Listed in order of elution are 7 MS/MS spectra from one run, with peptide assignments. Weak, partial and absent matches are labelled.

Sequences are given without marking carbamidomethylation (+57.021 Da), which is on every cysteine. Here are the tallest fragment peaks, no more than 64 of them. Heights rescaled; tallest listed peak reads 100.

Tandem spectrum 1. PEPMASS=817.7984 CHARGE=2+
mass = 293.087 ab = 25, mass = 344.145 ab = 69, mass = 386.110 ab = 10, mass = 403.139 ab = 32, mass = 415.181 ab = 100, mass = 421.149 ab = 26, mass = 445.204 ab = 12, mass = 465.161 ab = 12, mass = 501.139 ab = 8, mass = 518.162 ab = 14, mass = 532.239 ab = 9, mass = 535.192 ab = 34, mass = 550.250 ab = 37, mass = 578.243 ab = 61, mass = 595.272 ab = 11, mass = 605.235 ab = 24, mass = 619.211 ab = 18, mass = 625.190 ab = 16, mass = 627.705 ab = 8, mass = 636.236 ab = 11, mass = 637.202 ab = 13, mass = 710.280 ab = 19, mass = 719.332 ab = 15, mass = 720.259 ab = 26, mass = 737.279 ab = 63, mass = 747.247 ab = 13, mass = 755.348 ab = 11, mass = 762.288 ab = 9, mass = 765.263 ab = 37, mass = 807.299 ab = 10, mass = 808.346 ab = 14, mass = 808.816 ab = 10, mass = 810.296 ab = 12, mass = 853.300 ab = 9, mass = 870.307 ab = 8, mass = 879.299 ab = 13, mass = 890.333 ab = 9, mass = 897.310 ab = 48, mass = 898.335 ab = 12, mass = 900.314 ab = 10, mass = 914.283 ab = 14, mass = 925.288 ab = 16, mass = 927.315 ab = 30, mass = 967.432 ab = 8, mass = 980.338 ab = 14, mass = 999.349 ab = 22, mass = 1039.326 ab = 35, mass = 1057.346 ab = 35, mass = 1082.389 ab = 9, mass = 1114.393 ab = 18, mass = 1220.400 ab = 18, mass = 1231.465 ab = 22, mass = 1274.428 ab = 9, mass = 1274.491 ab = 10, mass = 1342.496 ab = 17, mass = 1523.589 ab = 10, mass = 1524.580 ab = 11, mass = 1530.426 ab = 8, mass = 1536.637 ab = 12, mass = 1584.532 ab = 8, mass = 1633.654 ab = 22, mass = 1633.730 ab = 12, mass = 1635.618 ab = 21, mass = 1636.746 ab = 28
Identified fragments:
293.087,y2 +CN
421.149,y3 +Q
535.192,y4 +N
636.236,y5 +T
737.279,y6 +T
897.310,y7 +C
1057.346,y8 +C
1220.400,y9 +Y
344.145,b3 +DID
415.181,b4 +A
578.243,b5 +Y
999.349,b8 +CCT
1342.496,b11 +TNQ
403.139,y3-H2O
518.162,y4-NH3
619.211,y5-NH3
879.299,y7-H2O
1039.326,y8-H2O
1274.428,y10-NH3
720.259,b6-H2O
1082.389,b9-H2O
550.250,a5
445.204,internal TTNQ
Proposed peptide: DIDAYCCTTNQCN (99%)

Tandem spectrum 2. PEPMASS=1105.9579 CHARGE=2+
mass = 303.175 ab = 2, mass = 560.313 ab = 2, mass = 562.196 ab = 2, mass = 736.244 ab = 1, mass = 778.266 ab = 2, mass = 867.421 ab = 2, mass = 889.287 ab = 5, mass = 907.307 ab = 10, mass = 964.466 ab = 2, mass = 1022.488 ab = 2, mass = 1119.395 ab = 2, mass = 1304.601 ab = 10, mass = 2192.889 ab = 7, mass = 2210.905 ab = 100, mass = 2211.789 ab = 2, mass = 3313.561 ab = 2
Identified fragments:
303.175,y2 +QR
560.313,y5 +GTV
867.421,y7 +CF
964.466,y8 +P
1304.601,y12
778.266,b7
907.307,b8 +E
1119.395,b10 +PD
2210.905,precursor
Proposed peptide: SEESCNAEPDAGPCFGTVQR (90%)

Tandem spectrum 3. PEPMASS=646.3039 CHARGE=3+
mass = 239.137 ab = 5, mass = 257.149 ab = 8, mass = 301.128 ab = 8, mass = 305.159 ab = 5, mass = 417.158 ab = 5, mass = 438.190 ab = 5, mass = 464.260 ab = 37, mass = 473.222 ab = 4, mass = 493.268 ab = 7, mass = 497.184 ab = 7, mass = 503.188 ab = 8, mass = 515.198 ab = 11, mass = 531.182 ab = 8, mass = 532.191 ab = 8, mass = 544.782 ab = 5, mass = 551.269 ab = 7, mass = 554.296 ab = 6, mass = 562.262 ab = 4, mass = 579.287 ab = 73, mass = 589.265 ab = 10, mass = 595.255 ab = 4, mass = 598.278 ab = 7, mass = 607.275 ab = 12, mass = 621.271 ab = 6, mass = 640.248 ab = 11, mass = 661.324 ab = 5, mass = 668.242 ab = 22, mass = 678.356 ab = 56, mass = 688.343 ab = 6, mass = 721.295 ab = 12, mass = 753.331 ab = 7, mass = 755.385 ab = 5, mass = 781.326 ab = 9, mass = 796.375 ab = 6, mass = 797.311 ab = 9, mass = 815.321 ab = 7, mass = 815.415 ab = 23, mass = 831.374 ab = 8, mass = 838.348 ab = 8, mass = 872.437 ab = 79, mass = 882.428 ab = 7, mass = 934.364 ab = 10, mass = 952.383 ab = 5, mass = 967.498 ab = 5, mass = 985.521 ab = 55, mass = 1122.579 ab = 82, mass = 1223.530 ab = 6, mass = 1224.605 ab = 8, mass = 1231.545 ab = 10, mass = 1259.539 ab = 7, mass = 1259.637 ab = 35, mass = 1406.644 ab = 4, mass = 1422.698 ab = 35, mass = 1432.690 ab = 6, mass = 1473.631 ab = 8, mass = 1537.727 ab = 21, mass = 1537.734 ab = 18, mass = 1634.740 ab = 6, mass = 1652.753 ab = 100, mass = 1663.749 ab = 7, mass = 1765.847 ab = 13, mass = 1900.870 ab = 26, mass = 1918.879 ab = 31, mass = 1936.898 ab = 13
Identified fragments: -
Proposed peptide: unassigned

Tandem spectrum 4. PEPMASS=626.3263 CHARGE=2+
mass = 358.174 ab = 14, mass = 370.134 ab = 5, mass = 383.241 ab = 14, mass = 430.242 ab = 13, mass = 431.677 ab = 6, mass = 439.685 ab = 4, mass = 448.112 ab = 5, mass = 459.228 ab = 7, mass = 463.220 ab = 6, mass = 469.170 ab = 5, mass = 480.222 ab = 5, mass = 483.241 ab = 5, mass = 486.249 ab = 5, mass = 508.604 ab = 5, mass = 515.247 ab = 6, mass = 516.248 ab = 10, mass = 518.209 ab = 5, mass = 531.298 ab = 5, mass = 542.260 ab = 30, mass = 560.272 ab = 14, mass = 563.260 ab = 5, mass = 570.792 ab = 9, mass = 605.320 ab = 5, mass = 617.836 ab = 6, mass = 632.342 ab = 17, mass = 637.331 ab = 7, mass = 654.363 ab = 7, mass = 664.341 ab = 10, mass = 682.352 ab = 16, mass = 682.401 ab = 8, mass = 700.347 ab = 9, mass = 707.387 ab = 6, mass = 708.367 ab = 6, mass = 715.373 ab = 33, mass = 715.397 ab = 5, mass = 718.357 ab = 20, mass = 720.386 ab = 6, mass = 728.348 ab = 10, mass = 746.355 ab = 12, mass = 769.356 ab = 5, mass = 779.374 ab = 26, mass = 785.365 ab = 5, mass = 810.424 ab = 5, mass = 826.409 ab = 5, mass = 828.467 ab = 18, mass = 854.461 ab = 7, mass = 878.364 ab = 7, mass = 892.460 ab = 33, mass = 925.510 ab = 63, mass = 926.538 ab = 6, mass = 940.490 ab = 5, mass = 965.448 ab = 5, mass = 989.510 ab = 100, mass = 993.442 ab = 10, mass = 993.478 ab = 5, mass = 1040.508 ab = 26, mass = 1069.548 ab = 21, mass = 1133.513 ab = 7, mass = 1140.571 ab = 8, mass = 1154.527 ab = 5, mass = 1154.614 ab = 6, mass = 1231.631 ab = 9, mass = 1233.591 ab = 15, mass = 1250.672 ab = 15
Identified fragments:
430.242,y3 +WPK
531.298,y4 +T
632.342,y5 +T
779.374,y6 +M(+15.99)
892.460,y7 +I
989.510,y8 +P
715.373,y6-CH4SO
925.510,y8-CH4SO
486.249,y8-H2O^2
459.228,internal PIM(+15.99)T
463.220,internal IM(+15.99)TT
560.272,internal PIM(+15.99)TT
746.355,internal PIM(+15.99)TTW
Proposed peptide: YVPIM(+15.99)TTWPK (99%)

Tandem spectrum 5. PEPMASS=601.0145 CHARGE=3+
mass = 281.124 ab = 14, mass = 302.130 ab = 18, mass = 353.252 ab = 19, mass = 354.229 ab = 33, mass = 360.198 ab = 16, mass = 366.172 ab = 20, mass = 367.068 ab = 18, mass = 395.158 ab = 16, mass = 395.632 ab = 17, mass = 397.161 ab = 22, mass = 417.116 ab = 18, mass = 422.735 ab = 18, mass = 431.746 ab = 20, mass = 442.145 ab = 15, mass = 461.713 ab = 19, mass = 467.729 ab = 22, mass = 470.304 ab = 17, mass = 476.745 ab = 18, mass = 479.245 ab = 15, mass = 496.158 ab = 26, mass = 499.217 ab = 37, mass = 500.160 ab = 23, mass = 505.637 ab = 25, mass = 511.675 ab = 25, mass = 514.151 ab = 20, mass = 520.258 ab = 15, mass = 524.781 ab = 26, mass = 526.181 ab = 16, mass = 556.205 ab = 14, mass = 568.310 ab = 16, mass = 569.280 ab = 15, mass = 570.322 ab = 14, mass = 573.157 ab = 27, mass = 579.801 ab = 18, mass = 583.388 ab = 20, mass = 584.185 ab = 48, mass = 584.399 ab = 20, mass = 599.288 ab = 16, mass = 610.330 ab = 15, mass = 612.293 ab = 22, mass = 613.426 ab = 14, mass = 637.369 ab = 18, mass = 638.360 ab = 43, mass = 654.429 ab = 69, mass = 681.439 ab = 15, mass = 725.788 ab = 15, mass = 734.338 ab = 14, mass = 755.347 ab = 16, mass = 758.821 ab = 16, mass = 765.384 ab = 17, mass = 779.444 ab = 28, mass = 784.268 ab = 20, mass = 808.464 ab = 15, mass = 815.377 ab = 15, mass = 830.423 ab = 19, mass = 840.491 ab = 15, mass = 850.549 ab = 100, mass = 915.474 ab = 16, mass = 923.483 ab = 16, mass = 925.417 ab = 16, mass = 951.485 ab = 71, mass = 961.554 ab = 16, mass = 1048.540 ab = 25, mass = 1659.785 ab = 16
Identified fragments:
470.304,y4
583.388,y5 +L
654.429,y6 +A
850.549,y8 +PV
779.444,b7
951.485,b9 +GD
1048.540,b10 +P
524.781,b10^2
467.729,b9-NH3^2
Proposed peptide: VSVKDHLGDPVALVPVR (90%)

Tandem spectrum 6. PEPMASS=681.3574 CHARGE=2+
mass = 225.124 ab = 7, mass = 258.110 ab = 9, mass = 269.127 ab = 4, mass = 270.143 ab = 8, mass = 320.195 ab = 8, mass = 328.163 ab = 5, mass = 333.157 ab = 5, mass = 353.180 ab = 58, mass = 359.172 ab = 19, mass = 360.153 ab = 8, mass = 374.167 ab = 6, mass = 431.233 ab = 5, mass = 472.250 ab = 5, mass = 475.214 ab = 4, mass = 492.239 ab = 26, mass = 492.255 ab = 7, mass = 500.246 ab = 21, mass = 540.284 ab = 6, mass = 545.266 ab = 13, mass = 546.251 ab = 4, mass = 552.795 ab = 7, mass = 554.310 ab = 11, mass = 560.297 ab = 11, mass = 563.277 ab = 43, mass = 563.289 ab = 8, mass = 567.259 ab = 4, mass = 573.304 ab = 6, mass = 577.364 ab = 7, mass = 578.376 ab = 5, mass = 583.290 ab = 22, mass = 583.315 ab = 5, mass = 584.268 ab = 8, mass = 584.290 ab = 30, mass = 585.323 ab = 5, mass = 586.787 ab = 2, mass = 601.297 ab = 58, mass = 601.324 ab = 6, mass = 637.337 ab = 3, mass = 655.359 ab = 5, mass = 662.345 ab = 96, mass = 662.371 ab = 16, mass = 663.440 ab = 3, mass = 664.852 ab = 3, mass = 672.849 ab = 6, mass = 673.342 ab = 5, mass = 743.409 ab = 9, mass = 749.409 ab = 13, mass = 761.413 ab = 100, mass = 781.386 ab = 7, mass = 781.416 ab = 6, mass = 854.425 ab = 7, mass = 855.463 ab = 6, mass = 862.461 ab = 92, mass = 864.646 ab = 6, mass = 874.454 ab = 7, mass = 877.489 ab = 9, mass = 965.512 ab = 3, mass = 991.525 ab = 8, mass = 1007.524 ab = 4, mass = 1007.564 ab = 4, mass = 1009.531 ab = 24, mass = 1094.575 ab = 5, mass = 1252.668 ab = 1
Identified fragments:
492.239,y4
563.277,y5 +A
662.345,y6 +V
761.413,y7 +V
862.461,y8 +T
1009.531,y9 +F
225.124,b2 +(-17.03)-QI
353.180,b3 +Q
500.246,b4 +F
601.297,b5 +T
374.167,y3-NH3
475.214,y4-NH3
545.266,y5-H2O
546.251,y5-NH3
743.409,y7-H2O
991.525,y9-H2O
560.297,y10-H2O^2
583.290,b5-H2O
584.268,b5-NH3
781.416,b7-H2O
472.250,a4
573.304,a5
672.849,precursor-NH3^2
Proposed peptide: (-17.03)-QIQFTVVATSER (99%)

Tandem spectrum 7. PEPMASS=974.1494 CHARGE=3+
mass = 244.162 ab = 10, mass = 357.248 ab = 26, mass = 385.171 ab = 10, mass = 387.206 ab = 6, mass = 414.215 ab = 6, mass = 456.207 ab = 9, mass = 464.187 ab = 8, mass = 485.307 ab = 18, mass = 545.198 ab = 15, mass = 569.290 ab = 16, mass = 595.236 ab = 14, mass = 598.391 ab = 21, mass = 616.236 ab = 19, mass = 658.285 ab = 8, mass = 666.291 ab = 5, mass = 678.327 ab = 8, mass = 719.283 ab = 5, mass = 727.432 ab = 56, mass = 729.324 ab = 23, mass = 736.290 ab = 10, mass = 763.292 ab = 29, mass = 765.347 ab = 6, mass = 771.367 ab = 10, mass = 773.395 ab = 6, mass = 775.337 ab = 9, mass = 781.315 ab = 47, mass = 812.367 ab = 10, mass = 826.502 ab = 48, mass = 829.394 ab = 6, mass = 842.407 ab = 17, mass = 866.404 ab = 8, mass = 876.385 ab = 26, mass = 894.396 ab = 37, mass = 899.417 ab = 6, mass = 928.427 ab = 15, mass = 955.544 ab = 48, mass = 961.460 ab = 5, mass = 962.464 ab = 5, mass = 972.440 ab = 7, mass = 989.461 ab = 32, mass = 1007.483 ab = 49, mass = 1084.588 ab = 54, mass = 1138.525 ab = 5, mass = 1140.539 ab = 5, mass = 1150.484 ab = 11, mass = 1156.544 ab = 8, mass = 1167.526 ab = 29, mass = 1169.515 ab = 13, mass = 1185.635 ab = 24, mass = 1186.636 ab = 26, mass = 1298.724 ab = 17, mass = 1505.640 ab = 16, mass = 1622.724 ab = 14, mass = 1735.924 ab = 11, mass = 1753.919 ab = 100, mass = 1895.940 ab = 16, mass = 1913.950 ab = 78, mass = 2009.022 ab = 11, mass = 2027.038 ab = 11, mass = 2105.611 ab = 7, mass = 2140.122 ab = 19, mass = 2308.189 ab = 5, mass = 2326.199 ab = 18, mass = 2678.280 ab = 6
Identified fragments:
357.248,y3 +LPK
485.307,y4 +Q
598.391,y5 +L
727.432,y6 +E
826.502,y7 +V
955.544,y8 +E
1084.588,y9 +E
1185.635,y10 +T
1298.724,y11 +L
1753.919,y16
1913.950,y17 +C
2027.038,y18 +L
2140.122,y19 +L
2326.199,y20 +W
595.236,b5
781.315,b6 +W
894.396,b7 +L
1007.483,b8 +L
1622.724,b14
1735.924,y16-H2O
1895.940,y17-H2O
2009.022,y18-H2O
2308.189,y20-H2O
876.385,b7-H2O
1150.484,b9-NH3
866.404,a7
385.171,internal PTGE
387.206,internal LLC
414.215,internal NWL
456.207,internal PTGEA
569.290,internal PTGEAL
1186.636,y10 13C
Proposed peptide: TDTYNWLLCPTGEALTEEVELQLPK (99%)

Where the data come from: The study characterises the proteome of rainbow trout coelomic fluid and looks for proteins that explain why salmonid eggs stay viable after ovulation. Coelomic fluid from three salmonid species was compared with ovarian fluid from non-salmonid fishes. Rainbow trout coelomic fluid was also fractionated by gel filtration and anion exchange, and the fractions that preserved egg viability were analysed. The peptides result from digestion with trypsin. The experiment used timsTOF Pro as its mass spectrometer.